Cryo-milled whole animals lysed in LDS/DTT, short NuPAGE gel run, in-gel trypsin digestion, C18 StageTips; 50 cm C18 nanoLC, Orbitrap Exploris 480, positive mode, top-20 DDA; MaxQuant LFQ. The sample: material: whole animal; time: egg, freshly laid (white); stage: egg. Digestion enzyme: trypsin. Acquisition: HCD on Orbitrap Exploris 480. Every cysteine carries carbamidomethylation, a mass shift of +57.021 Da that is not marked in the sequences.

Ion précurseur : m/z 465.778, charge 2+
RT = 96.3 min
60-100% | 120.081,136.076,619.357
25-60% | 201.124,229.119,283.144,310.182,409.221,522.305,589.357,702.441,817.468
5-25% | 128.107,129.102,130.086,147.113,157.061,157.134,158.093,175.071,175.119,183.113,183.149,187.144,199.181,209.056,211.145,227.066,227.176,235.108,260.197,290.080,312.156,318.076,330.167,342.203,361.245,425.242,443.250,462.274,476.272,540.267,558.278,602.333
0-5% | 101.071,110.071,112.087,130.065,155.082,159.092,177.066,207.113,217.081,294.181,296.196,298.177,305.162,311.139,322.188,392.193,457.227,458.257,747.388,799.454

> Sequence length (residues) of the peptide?
Its length is 8 residues.

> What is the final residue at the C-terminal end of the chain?
It is lysine (K).

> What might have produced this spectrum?
1) LDILDTLK, secure

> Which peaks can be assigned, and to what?
* 129.102 = y1-H2O
* 130.086 = y1-NH3
* 147.113 = y1
* 201.124 = a2
* 229.119 = b2
* 260.197 = y2
* 312.156 = LDT-H2O internal
* 330.167 = LDT internal
* 342.203 = b3
* 361.245 = y3
* 443.250 = ILDT internal
* 457.227 = DILD internal
* 458.257 = y4-H2O
* 476.272 = y4
* 589.357 = y5
* 702.441 = y6
* 799.454 = y7-H2O
* 817.468 = y7

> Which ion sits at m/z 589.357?
At m/z 589.357 the ion is y5, which denotes the last 5 residues (LDTLK), charge 1+.